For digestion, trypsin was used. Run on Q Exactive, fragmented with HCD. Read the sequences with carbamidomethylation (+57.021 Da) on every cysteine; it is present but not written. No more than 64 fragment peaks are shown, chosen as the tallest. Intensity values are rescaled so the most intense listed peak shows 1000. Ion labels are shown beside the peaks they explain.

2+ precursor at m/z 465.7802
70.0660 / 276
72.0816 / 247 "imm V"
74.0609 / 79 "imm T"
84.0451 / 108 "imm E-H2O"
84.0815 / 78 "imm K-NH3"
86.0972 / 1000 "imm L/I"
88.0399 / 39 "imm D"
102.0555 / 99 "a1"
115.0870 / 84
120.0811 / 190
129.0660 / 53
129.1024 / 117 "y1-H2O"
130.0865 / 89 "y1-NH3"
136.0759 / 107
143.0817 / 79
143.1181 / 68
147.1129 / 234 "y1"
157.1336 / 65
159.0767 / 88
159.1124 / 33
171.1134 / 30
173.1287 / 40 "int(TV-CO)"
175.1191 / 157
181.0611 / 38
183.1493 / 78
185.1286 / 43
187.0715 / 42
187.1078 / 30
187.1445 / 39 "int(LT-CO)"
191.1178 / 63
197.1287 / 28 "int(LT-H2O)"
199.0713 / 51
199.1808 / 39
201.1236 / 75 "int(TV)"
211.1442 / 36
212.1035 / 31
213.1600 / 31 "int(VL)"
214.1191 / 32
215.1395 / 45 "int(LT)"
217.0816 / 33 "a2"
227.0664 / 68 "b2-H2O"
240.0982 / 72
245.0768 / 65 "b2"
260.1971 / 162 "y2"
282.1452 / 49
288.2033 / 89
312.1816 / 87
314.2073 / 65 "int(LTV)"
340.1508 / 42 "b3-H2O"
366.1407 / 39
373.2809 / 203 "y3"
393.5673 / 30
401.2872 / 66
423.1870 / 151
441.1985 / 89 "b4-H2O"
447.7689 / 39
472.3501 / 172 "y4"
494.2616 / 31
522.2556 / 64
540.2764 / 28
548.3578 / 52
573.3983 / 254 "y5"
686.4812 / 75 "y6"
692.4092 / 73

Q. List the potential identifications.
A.
1. EDLTVLLK | 99%

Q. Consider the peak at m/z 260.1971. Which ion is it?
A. m/z 260.1971: y2, the last 2 residues (LK), charge 1+.

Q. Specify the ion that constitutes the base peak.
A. You are looking at imm L/I at m/z 86.0972, which corresponds to the immonium ion of leucine or isoleucine.

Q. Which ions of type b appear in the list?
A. b2.